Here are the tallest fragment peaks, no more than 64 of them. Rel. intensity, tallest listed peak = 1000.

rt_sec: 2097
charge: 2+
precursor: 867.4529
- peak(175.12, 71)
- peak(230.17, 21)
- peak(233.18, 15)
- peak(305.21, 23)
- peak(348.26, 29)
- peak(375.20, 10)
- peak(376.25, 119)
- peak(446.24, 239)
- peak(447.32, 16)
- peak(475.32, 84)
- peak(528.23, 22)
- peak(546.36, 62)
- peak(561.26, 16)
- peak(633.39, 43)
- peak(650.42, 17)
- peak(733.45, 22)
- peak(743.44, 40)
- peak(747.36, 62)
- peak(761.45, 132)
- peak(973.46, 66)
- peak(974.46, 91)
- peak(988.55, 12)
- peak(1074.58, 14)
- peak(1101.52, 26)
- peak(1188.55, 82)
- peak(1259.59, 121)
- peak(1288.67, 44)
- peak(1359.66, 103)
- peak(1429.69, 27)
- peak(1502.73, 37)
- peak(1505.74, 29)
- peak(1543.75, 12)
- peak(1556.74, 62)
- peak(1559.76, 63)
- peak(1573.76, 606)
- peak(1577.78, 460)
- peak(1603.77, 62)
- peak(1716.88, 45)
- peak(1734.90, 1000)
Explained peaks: 446.24 [y4] | 761.45 [b5] | 1259.59 [y12] | 376.25 [b1] | 475.32 [b2] | 1188.55 [y11] | 175.12 [y1] | 973.46 [y9] | 546.36 [b3] | 747.36 [y7] | 1288.67 [b10] | 633.39 [b4] | 743.44 [b5-H2O] | 348.26 [a1] | 1101.52 [y10] | 305.21 [cleaved tag] | 733.45 [a5] | 528.23 [int. PESVD] | 561.26 [y5] | 447.32 [a2] | 1074.58 [b8] | 375.20 [y3]
Top candidate: [+304.2071]-AVASQPESVDAAER, 0.99
Modified residues: a TMTpro tag on the N-terminus; Formula: C66[13C]7H121N19[15N]2O27; Monoisotopic mass: 1732.8916 Da; Mass error: -0.2 ppm; Protein match: 4'-phosphopantetheine phosphatase (Pank4, Q923S8); Location: 463-476; Organism: Rattus norvegicus; Neutral mass: 1732.891 Da; Residues whose order the peaks leave open: P6-E7, A12-E13

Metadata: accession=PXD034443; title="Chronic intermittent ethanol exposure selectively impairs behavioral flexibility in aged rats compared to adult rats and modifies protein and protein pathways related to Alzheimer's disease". Sample from Rattus norvegicus. Conditions of this sample: material: hippocampus; time: aged (70 weeks old at start); tmt mix: ethanol gavage and water gavage rats; fraction: 10. Enzyme: trypsin. Instrument | Q Exactive HF.